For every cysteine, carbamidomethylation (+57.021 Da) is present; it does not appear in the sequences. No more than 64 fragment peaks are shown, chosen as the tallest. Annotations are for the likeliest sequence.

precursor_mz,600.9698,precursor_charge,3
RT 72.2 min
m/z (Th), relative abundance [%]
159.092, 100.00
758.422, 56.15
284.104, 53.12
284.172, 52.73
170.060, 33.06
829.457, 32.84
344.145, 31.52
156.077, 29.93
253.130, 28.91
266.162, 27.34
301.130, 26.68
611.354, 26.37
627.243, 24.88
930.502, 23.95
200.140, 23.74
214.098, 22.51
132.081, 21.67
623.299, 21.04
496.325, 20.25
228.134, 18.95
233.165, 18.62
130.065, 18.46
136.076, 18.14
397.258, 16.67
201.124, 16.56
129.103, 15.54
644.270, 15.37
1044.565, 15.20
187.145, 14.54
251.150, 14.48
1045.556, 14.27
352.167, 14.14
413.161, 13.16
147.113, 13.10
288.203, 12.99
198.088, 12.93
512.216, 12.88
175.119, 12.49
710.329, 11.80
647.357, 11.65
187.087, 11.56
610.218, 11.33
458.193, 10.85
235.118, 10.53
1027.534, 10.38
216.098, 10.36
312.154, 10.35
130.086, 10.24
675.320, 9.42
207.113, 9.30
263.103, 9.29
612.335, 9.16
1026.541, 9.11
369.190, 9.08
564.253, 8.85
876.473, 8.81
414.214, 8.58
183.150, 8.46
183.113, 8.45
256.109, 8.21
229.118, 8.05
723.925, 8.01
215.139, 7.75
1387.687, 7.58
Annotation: 147.113 is y1 +K, 284.172 is y2 +H, 397.258 is y3 +L, 496.325 is y4 +V, 611.354 is y5 +D, 758.422 is y6 +F, 829.457 is y7 +A, 930.502 is y8 +T, 1387.687 is y12, 301.130 is b2 +WN, 414.214 is b3 +I, 644.270 is b5 +DD, 129.103 is y1-H2O, 130.086 is y1-NH3, 266.162 is y2-H2O, 1026.541 is y9-H2O, 1027.534 is y9-NH3, 284.104 is b2-NH3, 512.216 is b4-NH3, 627.243 is b5-NH3, 198.088 is NT-H2O internal, 200.140 is NI-CO internal, 201.124 is ID-CO internal, 216.098 is NT internal, 228.134 is NI internal, 229.118 is ID internal, 251.150 is LH internal, 263.103 is FD internal, 344.145 is IDD internal, 159.092 is imm W
First choice: WNIDDINTAFDVLHK, firm, 99%
Modified residues: none
Chemical formula: C82H121N21O25
Share of listed intensity explained: 60%
Cleavages seen: 11 of 14
Order taken from the database: W1-N2, I6-N7

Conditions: Protease for the digest: trypsin. Fragmentation type: HCD.